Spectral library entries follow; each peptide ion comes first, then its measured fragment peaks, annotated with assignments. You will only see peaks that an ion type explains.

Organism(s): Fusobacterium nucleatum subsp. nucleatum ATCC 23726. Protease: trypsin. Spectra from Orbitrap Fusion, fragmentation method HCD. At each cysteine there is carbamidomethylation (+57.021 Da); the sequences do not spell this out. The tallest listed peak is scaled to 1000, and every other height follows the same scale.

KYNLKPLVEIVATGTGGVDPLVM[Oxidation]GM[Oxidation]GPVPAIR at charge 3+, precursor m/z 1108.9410
(175.118) 177 = y1
(183.148) 147 = internal PL-CO
(211.144) 222 = internal PL
(288.204) 99 = y2
(310.213) 170 = internal PLV
(326.172) 102 = internal DPL
(329.147) 59 = internal GGVD
(342.203) 75 = internal LVE
(439.261) 241 = y4-NH3
(456.295) 1000 = y4
(491.299) 72 = a4
(502.270) 90 = b4-NH3
(519.293) 209 = b4
(543.320) 114 = b9^2+
(552.338) 155 = internal PLVEI
(599.867) 94 = b10^2+
(635.395) 74 = y6-NH3
(647.389) 388 = b5
(651.410) 106 = internal PLVEIV
(652.416) 198 = y6
(685.378) 318 = y13^2+
(709.439) 349 = y7
(849.496) 256 = y9-CH4SO
(856.469) 72 = y8
(857.517) 83 = b7
(871.495) 63 = b17^2+
(913.496) 308 = y9
(956.596) 148 = b8
(969.537) 71 = b19-H2O^2+
(978.552) 76 = b19^2+
(996.534) 431 = y10-CH4SO
(1060.533) 323 = y10
(1085.642) 150 = b9
(1095.603) 191 = y11-CH4SO
(1159.604) 149 = y11
(1198.722) 164 = b10
(1297.786) 197 = b11
(1305.738) 531 = y13-CH4SO
(1368.840) 140 = b12
(1369.760) 441 = y13
(1420.769) 209 = y14-CH4SO
(1469.873) 86 = b13
(1484.773) 147 = y14
(1633.869) 61 = y17-CH4SO
Estimated probability: 0.99

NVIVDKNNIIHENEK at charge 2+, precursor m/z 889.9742
(147.113) 44 = y1
(185.165) 69 = internal VI-CO
(186.124) 817 = a2
(213.160) 50 = internal VI
(214.119) 1000 = b2
(244.129) 47 = internal DK
(258.145) 42 = y2-H2O
(267.110) 69 = internal HE
(276.157) 48 = y2
(310.178) 53 = b3-NH3
(327.204) 545 = b3
(342.177) 39 = internal NNI
(373.170) 40 = y3-NH3
(390.200) 220 = y3
(426.271) 39 = b4
(501.233) 90 = y4-H2O
(510.196) 62 = internal HENE
(519.242) 199 = y4
(638.296) 77 = y5-H2O
(639.286) 71 = y5-NH3
(656.302) 535 = y5
(677.349) 41 = y11^2+
(726.873) 67 = y12^2+
(769.385) 251 = y6
(774.896) 41 = y13-NH3^2+
(783.420) 126 = y13^2+
(881.468) 66 = precursor-NH3^2+
(882.463) 86 = y7
(897.485) 36 = b8
(996.501) 111 = y8
(1010.560) 38 = b9
(1093.535) 79 = y9-NH3
(1110.549) 171 = y9
(1221.622) 37 = y10-NH3
(1238.636) 143 = y10
(1260.693) 39 = b11
(1336.652) 74 = y11-NH3
(1353.672) 220 = y11
(1435.710) 70 = y12-NH3
(1452.740) 191 = y12
(1453.731) 209 = y12 isotope
(1565.813) 103 = y13
Estimated probability: 0.99

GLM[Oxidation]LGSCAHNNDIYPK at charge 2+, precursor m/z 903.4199
(147.113) 151 = y1
(171.113) 130 = b2
(226.155) 191 = y2-H2O
(233.131) 77 = internal LM[Oxidation]-CO
(244.166) 1000 = y2
(254.151) 90 = b3-CH4SO
(261.126) 81 = internal LM[Oxidation]
(318.149) 274 = b3
(407.231) 246 = y3
(457.205) 28 = internal NNDI
(520.314) 59 = y4
(688.309) 32 = y12^2+
(749.383) 40 = y6
(863.427) 79 = y7
(871.421) 73 = precursor-CH4SO^2+
(879.414) 40 = b9-CH4SO
(943.415) 43 = b9
(1000.483) 96 = y8
(1071.524) 61 = y9
(1222.525) 130 = b12-CH4SO
(1231.540) 50 = y10
(1286.528) 114 = b12
(1318.583) 76 = y11
(1335.608) 92 = b13-CH4SO
(1358.586) 36 = y12-NH3
(1371.623) 34 = a13
(1375.605) 158 = y12
(1399.619) 69 = b13
(1470.693) 46 = y13-H2O
(1471.679) 48 = y13-NH3
(1488.680) 59 = y13
(1498.674) 110 = b14-CH4SO
(1562.682) 62 = b14
Estimated probability: 0.99

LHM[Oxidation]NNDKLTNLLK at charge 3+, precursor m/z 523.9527
(147.113) 775 = y1
(216.098) 172 = internal TN
(223.156) 290 = a2
(228.134) 126 = internal NL
(251.151) 1000 = b2
(260.197) 344 = y2
(329.182) 302 = internal LTN
(398.185) 95 = b3
(426.202) 83 = b7-H2O^2+
(442.263) 154 = internal LTNL
(486.257) 351 = y12^3+
(495.207) 89 = b4-NH3
(502.617) 97 = precursor-CH4SO^3+
(502.950) 99 = precursor-CH4SO^3+ isotope
(588.371) 622 = y5
(590.776) 183 = b10-NH3^2+
(599.288) 201 = b10^2+
(628.353) 236 = y11-CH4SO^2+
(647.321) 87 = b11-NH3^2+
(660.344) 271 = y11^2+
(696.883) 98 = y12-CH4SO^2+
(701.454) 578 = y6
(728.879) 94 = y12^2+
(741.299) 184 = b6
(829.539) 99 = y7
Estimated probability: 0.99